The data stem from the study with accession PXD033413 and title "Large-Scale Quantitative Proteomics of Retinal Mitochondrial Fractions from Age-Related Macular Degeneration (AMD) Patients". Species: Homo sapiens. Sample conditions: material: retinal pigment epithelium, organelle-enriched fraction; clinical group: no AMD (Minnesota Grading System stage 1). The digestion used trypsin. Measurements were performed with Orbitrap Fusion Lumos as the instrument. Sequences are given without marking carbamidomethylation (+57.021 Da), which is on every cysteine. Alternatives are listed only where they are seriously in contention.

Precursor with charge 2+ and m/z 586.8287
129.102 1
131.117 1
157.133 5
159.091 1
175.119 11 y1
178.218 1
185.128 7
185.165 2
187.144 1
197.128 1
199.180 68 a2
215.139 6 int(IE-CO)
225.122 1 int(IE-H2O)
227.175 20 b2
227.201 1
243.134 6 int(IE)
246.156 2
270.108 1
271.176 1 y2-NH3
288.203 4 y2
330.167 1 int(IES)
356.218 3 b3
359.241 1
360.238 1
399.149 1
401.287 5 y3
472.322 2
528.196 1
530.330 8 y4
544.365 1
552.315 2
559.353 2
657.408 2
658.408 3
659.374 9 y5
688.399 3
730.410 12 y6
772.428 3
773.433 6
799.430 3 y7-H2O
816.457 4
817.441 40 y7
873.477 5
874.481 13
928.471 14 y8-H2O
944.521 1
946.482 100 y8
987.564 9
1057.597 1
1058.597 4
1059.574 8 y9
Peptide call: LIESAEELIR, probability 0.99
Elemental formula: C51H89N13O18 | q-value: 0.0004 | Organism: Homo sapiens